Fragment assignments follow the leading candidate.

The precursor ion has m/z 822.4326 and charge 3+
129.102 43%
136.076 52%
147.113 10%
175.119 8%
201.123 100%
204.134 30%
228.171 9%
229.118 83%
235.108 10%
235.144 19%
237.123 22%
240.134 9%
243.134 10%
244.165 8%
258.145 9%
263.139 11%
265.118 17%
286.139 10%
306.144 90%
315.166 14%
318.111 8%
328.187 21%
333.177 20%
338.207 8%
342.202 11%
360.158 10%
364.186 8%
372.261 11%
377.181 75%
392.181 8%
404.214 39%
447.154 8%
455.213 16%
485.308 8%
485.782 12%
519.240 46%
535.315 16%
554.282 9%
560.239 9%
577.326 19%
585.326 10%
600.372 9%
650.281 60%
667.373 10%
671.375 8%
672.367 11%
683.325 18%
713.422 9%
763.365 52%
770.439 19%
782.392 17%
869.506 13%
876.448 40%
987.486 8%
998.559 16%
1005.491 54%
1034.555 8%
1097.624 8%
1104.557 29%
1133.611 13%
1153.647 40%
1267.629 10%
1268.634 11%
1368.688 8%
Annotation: y(1) 147.11 | y(2) 204.13 | y(3) 333.18 | y(4) 404.21 | y(5) 519.24 | y(6) 650.28 | y(7) 763.37 | y(8) 876.45 | y(9) 1005.49 | y(10) 1104.56 | y(11) 1267.63 | b(2) 229.12 | b(3) 328.19 | b(5) 585.33 | b(6) 713.42 | b(8) 869.51 | b(9) 998.56 | b(10) 1097.62 | y(1)-H2O 129.10 | y(3)-H2O 315.17 | y(9)-H2O 987.49 | b(12)-H2O^2+ 672.37 | a(2) 201.12 | internal VK 228.17 | internal YV-CO 235.14 | internal TY-CO 237.12 | internal KE-H2O 240.13 | internal EL 243.13 | internal KE 258.15 | internal YV 263.14 | internal TY 265.12 | internal VGE 286.14 | internal MDA 318.11 | internal VEL 342.20 | internal LMD 360.16 | internal VTY 364.19 | internal YVE 392.18 | internal MDAE 447.15 | internal VKEK 485.31 | imm. Y 136.08 | y(11) M+1 1268.63
First choice: DLVKEKVGEVTYVELLMDAEGK
Confidence in the match: confident, 99%
Could also be: none close
PTMs: none
Calculated mass: 2464.2771 Da
Precursor mass error: -0.5 ppm
Protein's organism: Homo sapiens
Neutral mass: 2464.276 Da
Residues whose order the peaks leave open: D1-L2, K4-E5, V7-G8

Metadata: The biological source of the sample is Homo sapiens. Sample conditions: clinical group: histologically normal; time: fetal; material: ovary; extract: basic reversed-phase peptide fractionation; method: basic reversed-phase fractionation, LTQ Orbitrap Elite; fraction: 12. Proteins were digested with trypsin. The fragments were produced by HCD.